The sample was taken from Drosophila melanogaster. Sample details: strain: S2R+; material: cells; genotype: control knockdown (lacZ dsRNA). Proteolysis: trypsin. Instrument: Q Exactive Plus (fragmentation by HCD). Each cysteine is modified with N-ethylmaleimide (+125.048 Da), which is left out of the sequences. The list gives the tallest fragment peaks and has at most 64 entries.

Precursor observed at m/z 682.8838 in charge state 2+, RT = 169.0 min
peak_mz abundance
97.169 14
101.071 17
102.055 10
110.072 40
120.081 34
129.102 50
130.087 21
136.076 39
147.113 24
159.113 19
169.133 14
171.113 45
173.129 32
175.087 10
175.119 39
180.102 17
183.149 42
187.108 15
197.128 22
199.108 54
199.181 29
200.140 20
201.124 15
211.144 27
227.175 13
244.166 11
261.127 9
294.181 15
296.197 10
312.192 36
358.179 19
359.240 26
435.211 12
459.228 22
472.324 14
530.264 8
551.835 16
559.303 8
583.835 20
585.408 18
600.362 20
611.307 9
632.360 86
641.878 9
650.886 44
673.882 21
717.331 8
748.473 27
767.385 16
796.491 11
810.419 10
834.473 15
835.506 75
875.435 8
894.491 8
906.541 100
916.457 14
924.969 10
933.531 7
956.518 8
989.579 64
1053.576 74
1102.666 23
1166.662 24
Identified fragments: 136.076 is imm(Y); 171.113 is a(2); 175.119 is y(1); 183.149 is internal PI-CO; 199.108 is b(2); 199.181 is internal LI-CO; 211.144 is internal PI; 227.175 is internal LI; 261.127 is internal IM(+15.99); 294.181 is b(3)-H2O; 312.192 is b(3); 358.179 is internal PIM(+15.99); 359.240 is y(3); 459.228 is b(4); 472.324 is y(4); 530.264 is b(5); 551.835 is y(10)-CH4SO^2; 583.835 is y(10)^2; 585.408 is y(5); 600.362 is y(11)-CH4SO^2; 632.360 is y(11)^2; 650.886 is prec-CH4SO^2; 673.882 is prec-H2O^2; 748.473 is y(6); 835.506 is y(7); 875.435 is b(8)-H2O; 906.541 is y(8); 989.579 is y(9)-CH4SO; 1053.576 is y(9); 1102.666 is y(10)-CH4SO; 1166.662 is y(10)
Likeliest peptide: TPIM(+15.99)ASYLIALR
Chance of being right: 0.99
PTMs: oxidation on M4 | Molecular formula: C62H105N15O17S | Monoisotopic mass: 1363.7534 Da | Precursor error: -0.2 ppm | Bond coverage: 10 of 11 | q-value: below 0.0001 | Organism: Drosophila melanogaster | Residues the ladder does not order: A10-L11